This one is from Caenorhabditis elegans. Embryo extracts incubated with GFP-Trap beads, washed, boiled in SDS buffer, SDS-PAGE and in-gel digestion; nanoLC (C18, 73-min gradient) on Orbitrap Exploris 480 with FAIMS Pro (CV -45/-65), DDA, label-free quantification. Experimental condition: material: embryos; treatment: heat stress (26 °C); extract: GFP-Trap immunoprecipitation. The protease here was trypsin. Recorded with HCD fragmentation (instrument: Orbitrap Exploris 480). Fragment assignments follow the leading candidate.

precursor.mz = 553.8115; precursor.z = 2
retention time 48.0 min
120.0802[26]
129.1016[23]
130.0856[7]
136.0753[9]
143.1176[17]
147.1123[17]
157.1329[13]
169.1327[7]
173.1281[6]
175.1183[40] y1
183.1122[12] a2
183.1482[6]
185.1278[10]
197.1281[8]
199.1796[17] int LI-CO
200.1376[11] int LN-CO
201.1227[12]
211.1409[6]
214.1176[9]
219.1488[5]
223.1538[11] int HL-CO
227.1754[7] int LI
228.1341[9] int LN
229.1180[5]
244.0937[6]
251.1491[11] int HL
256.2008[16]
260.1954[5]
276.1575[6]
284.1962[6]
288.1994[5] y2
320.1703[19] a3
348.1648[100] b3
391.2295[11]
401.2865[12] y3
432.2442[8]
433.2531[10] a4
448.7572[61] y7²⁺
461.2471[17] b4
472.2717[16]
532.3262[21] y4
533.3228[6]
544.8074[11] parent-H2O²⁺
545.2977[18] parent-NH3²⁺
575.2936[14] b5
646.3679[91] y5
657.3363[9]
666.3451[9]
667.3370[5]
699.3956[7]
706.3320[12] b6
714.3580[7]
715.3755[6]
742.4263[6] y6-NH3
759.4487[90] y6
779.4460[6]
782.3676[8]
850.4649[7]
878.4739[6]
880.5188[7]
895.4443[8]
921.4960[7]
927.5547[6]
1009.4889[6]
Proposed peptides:
#1 (pyro)-QVHLNMLIR (very high)
Modifications: cyclisation to pyroglutamate on the N-terminus; Molecular formula: C49H83N15O12S; Calculated monoisotopic mass: 1105.6066 Da; Mass error: +1.6 ppm; Bond coverage: 7 of 8; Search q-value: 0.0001; Precursor neutral mass: 1105.608 Da